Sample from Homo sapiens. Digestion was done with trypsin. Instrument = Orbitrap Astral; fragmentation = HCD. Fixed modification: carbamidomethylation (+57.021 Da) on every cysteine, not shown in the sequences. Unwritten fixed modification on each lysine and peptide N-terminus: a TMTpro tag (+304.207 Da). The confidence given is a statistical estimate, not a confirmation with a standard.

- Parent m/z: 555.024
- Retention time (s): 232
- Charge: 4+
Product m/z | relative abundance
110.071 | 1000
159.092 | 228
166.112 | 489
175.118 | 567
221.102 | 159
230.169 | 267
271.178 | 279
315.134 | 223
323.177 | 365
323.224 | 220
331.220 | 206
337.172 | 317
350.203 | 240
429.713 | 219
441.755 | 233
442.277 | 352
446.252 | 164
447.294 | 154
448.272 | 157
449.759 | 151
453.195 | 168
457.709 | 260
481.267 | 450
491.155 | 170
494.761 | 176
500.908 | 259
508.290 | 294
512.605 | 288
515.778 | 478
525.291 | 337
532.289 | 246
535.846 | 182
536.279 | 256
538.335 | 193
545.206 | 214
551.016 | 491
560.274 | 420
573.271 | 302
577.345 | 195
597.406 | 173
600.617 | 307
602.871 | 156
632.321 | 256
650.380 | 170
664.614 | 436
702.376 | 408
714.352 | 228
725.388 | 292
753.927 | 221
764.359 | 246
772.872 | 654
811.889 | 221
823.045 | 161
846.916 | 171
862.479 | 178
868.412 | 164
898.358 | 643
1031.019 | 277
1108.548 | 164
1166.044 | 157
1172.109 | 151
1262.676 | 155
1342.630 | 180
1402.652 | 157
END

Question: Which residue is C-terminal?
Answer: Arginine, R.

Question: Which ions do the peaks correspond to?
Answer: 110.071 = imm. H; 772.872 = y12++; 175.118 = y1; 166.112 = y2++; 337.172 = b3++; 508.290 = a2; 536.279 = b2; 764.359 = y12-NH3++; 159.092 = imm. W; 429.713 = b5++; 331.220 = y2; 1342.630 = y10-NH3; 868.412 = y14-NH3++

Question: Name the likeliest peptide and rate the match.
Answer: CAHGQEELNEWLDRR
How sure: 0.99

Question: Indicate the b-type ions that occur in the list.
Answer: b2, b3 and b5.

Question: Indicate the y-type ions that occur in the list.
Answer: y1, y2 and y12.

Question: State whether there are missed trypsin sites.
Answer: Yes, 1; the enzyme did not cut after R14.